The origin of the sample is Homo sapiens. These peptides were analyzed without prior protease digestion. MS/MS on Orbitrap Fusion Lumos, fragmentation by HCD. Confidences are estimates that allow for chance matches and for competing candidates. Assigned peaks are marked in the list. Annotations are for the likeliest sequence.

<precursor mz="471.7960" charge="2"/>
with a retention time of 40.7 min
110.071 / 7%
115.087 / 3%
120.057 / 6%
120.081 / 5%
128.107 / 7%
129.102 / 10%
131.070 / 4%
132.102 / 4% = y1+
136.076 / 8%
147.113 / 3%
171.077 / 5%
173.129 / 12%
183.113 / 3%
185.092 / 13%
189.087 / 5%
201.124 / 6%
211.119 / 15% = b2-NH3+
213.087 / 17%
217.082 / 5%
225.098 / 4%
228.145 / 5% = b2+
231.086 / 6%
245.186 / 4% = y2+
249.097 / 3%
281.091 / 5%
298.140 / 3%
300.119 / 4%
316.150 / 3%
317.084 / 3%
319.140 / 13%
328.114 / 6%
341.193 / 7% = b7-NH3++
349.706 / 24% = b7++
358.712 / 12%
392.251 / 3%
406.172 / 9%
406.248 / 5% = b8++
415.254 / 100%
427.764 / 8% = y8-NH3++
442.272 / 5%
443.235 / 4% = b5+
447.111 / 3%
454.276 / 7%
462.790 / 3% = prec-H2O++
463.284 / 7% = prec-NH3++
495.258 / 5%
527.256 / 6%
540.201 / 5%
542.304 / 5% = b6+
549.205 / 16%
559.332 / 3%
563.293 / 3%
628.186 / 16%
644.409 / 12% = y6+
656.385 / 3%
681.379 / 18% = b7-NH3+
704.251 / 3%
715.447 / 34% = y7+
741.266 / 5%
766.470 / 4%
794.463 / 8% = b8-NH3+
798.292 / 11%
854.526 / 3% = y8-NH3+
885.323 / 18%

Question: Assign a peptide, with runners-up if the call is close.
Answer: ARAGSVRLI, probability 99%

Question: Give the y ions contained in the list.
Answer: y1, y2, y6 and y7.